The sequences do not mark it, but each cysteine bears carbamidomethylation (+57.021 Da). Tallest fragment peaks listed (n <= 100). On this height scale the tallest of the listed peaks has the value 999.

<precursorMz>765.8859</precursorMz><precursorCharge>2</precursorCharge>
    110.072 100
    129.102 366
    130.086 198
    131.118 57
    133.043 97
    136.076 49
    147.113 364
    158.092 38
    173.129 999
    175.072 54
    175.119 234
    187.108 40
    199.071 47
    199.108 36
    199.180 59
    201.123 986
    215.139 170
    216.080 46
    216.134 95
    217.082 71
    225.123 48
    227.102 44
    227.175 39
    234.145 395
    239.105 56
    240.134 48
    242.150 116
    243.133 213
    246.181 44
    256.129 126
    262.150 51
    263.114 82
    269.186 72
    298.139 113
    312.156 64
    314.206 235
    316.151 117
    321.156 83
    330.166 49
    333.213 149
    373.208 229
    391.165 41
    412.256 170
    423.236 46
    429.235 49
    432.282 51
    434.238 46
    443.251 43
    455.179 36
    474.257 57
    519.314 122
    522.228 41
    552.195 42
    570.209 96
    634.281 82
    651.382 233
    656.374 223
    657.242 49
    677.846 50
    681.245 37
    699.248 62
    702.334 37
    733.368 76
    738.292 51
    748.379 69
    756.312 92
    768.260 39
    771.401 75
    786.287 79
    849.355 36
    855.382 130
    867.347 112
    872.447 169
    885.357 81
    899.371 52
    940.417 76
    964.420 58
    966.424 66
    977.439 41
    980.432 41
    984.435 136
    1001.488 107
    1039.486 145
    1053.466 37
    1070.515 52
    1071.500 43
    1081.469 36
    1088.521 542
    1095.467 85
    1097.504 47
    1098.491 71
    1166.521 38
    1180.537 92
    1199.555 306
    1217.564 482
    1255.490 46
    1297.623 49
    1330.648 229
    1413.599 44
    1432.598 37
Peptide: SLIESETDHSVVSK
Conf.: very high
Modifications: none
Molecular formula: C64H107N17O26
Calculated monoisotopic mass: 1529.7573 Da
Precursor mass error: -0.0 ppm
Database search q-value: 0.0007
Order not fixed by the main ion series: S1-L2
Annotation:
110.072: imm H
129.102: y1-H2O
130.086: y1-NH3
147.113: y1
173.129: a2
187.108: int(SV)
199.071: int(ES-H2O)
199.180: int(LI-CO)
201.123: b2
215.139: int(IE-CO)
216.134: y2-H2O
217.082: int(ES)
225.123: int(IE-H2O)
227.175: int(LI)
234.145: y2
243.133: int(IE)
312.156: int(IES-H2O)
314.206: b3
330.166: int(IES)
333.213: y3
373.208: int(SVVS)
423.236: int(HSVV)
432.282: y4
443.251: b4
519.314: y5
656.374: y6
771.401: y7
872.447: y8
1001.488: y9
1070.515: y10-H2O
1071.500: y10-NH3
1088.521: y10
1180.537: b11-H2O
1199.555: y11-H2O
1217.564: y11
1297.623: b12
1330.648: y12

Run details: Species in the dataset: Spodoptera frugiperda and Trichoplusia ni. Conditions of this sample: strain: Sf21; material: cells; extract: tryptic peptides, high pH reversed-phase prefractionated; method: MaxQuant Andromeda peak list, HCD FTMS. For digestion, trypsin was used. The software merged each recognised isotope cluster into one peak at charge 1.